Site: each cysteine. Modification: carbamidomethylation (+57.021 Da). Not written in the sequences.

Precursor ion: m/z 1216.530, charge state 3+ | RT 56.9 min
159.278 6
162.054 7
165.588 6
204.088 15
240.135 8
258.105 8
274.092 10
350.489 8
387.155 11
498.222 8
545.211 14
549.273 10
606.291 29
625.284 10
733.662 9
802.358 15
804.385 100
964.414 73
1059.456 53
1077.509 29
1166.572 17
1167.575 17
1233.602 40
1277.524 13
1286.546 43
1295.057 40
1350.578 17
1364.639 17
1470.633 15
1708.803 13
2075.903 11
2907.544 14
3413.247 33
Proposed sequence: GTEQEKEEQPEAGGCTHASEQMGVLCPTGCELK
Estimated probability: 90%
Mods: only the fixed ones
Molecular formula: C146H235N43O58S4
Monoisotopic mass: 3646.5644 Da
Share of listed intensity explained: 73%
Source protein: Fibrinogen beta chain (LOC106590856, A0A1S3QC25)
Position in protein: 77-109
Protein's organism: Salmo salar
Neutral mass: 3646.568 Da
What each peak is: 804.385 [y7]; 964.414 [y8]; 1059.456 [b9]; 1286.546 [y24-NH3++]; 1233.602 [y11]; 1295.057 [y24++]; 1077.509 [y9]; 606.291 [y5]; 1364.639 [y12]; 1350.578 [y25-NH3++]; 802.358 [b7]; 1470.633 [b14]; 545.211 [b5]; 1277.524 [b24-NH3++]; 1708.803 [y15]; 549.273 [y4]

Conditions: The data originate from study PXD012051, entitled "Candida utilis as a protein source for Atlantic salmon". Sample organism: Salmo salar. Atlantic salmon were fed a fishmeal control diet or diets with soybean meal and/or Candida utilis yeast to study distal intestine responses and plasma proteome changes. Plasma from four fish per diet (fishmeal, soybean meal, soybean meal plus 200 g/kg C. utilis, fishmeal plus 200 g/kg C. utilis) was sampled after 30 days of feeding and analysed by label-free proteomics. Experimental condition: material: blood plasma. Digestion: trypsin. The data come from Q Exactive.